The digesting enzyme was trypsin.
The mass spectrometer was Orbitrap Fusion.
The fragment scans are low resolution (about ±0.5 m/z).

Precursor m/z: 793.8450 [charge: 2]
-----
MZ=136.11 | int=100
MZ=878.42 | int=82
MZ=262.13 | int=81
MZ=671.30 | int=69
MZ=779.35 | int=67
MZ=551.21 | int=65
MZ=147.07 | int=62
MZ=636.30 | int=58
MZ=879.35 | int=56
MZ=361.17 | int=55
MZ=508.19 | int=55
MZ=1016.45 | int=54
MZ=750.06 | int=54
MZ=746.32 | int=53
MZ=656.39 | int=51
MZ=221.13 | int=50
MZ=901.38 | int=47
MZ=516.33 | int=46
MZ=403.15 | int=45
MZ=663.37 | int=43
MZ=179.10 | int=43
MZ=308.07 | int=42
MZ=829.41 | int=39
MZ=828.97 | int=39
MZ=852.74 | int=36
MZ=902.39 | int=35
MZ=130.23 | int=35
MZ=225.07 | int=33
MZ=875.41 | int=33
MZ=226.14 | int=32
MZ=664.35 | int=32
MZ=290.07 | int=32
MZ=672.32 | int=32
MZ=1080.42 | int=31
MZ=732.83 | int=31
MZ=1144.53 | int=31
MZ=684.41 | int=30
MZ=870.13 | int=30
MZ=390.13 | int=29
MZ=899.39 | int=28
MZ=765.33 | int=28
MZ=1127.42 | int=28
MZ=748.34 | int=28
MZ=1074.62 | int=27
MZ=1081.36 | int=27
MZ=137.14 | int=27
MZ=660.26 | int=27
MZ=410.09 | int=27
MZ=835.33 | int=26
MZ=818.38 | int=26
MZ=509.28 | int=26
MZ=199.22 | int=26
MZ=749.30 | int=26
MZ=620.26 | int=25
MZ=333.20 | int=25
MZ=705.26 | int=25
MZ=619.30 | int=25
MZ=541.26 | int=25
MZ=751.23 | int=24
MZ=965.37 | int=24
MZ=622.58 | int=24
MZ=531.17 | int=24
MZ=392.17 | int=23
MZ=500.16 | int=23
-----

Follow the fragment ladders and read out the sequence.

Precursor: m/z 793.8450; charge: 2+; neutral mass: 1585.675 Da.

Reading from the C-terminal end, the y series starts at water plus a proton (19.018):
y1 147.07: +128.05 = K/Q
y2 262.13: +115.06 = D
y3 361.17: +99.04 = V
y4 508.19: +147.02 = F
y5 671.30: +163.11 = Y
y6 818.38: +147.08 = maybe F, or M(+15.99)
y7 965.37: +146.99 = F
y8 1080.42: +115.05 = D
Subtracting the last y ion from MH+: 506.26 = a gap, not read here

b series read N-terminus first; origin at a proton (1.007):
b2 221.13: +220.12 = a gap that could be G + Y
b3 308.07: +86.94 = S

Given the precursor mass, the b ion at 308.07 and the y ion at 1080.42 break bonds that are 199.20 apart: a gap that could be A + K/Q

The steps fix [gap 220.12]S[gap 199.20]DF[gap 147.08]YFVD(K/Q), where a mass stands for residues that they leave open.

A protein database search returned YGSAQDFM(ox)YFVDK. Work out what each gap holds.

Gap 220.12 -> YG (220.085)
Gap 199.20 -> AQ (199.096)
Gap 147.08 -> M(ox) (147.035)
Peptide mass: 1585.676 Da (calculated).

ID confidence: 0.99
Fragment ions: 147.07 is y_1, 221.13 is b_2, 262.13 is y_2, 290.07 is b_3-H2O, 308.07 is b_3, 361.17 is y_3, 508.19 is y_4, 671.30 is y_5, 672.32 is y_5 isotope, 818.38 is y_6, 899.39 is b_8-NH3, 965.37 is y_7, 1080.42 is y_8, 1081.36 is y_8 isotope